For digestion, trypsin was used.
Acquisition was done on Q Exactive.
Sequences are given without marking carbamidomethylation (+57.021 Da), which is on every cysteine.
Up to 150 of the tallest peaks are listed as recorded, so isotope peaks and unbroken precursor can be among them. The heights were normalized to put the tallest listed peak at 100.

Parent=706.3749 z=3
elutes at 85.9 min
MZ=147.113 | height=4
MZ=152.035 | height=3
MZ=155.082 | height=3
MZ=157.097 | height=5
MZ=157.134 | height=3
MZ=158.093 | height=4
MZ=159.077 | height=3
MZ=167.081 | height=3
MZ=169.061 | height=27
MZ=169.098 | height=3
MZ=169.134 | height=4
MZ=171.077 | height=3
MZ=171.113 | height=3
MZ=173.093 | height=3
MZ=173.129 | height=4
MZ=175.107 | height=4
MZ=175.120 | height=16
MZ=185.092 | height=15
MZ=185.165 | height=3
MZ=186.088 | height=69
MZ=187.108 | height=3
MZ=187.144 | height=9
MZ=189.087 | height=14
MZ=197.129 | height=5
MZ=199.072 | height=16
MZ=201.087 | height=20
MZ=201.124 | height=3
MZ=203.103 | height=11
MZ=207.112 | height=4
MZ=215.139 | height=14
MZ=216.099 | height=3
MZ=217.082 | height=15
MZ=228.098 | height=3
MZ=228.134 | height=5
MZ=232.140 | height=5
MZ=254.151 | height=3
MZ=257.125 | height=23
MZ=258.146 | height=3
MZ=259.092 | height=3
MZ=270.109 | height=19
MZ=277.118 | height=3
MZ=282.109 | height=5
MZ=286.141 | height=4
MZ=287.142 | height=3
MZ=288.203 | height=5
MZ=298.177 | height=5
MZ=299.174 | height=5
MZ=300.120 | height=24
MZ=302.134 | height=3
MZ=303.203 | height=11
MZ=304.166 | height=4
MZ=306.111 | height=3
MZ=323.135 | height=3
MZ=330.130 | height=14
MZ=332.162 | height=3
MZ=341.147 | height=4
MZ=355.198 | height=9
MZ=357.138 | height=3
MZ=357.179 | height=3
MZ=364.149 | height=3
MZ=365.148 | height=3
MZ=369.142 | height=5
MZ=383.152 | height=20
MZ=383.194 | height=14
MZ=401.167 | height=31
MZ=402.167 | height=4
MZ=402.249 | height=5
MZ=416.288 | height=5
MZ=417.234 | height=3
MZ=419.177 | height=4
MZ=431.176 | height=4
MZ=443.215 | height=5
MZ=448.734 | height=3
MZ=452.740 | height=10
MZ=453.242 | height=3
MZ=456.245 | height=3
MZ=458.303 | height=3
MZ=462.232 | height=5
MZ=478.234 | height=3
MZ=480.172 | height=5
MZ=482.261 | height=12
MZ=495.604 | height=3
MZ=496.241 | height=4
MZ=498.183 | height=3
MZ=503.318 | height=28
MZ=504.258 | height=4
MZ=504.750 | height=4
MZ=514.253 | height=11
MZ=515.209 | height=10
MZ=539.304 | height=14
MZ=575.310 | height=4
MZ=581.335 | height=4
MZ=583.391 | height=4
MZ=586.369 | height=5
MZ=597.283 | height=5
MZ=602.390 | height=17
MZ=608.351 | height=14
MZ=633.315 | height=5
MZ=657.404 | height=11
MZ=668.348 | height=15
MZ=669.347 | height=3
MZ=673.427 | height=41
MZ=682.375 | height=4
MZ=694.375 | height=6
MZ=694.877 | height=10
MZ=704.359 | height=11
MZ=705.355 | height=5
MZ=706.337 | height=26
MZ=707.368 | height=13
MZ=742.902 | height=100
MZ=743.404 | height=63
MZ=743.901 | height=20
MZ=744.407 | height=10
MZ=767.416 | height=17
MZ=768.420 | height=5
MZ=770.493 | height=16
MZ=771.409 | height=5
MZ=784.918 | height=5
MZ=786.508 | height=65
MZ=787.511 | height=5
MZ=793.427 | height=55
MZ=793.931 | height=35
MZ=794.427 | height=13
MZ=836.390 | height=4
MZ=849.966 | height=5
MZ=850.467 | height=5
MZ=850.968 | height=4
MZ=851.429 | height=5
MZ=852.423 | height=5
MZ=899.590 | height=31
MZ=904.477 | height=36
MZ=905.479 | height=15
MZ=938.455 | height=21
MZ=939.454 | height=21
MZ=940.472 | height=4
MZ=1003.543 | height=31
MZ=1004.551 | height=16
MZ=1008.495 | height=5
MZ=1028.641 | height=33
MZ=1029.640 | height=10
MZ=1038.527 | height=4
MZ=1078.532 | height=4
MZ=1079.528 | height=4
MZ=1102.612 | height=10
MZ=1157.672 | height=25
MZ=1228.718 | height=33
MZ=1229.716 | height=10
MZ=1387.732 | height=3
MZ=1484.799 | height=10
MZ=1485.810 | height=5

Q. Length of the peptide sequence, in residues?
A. Residues: 20.

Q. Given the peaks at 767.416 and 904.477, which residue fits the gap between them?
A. Spacing 137.061 -> histidine (H), residue mass 137.059.

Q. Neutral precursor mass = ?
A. The neutral mass is 2116.103 Da, from (m/z − 1.00728) × 3.

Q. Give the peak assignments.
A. 175.120 y1 +R | 232.140 y2 +G | 402.249 y4 +GI | 539.304 y5 +H | 668.348 y6 +E | 767.416 y7 +V | 904.477 y8 +H | 452.740 y8²⁺ | 1003.543 y9 +V | 1102.612 y10 +V | 608.351 y11²⁺ +L | 1387.732 y13 +GD | 694.375 y13²⁺ | 1484.799 y14 +P | 742.902 y14²⁺ | 793.427 y15²⁺ +T | 849.966 y16²⁺ +L | 217.082 b2 +DT | 419.177 b4 +TT | 633.315 b6 +LT | 158.093 y1-NH3 | 784.918 y15-NH3²⁺ | 199.072 b2-H2O | 300.120 b3-H2O | 401.167 b4-H2O | 514.253 b5-H2O | 189.087 a2 | 228.134 internal-GIG | 270.109 internal-PGD | 286.141 internal-GDL | 383.194 internal-PGDL | 417.234 internal-TTTL | 482.261 internal-PGDLV | 402.167 b4-H2O M+1 | 453.242 y8²⁺ M+1 | 669.347 y6 M+1 | 694.877 y13²⁺ M+1 | 743.404 y14²⁺ M+1 | 743.901 y14²⁺ M+2 | 744.407 y14²⁺ M+3 | 768.420 y7 M+1 | 793.931 y15²⁺ M+1 | 794.427 y15²⁺ M+2 | 850.467 y16²⁺ M+1 | 850.968 y16²⁺ M+2 | 905.479 y8 M+1 | 1004.551 y9 M+1 | 1485.810 y14 M+1

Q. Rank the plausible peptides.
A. DTTTLTPGDLVVHVEHGIGR
Confidence: 90%

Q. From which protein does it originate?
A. Transcription-repair-coupling factor (mfd, A1B8N3), residues 479 to 498.

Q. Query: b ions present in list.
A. b2, b4 and b6.

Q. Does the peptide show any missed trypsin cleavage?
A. No missed sites.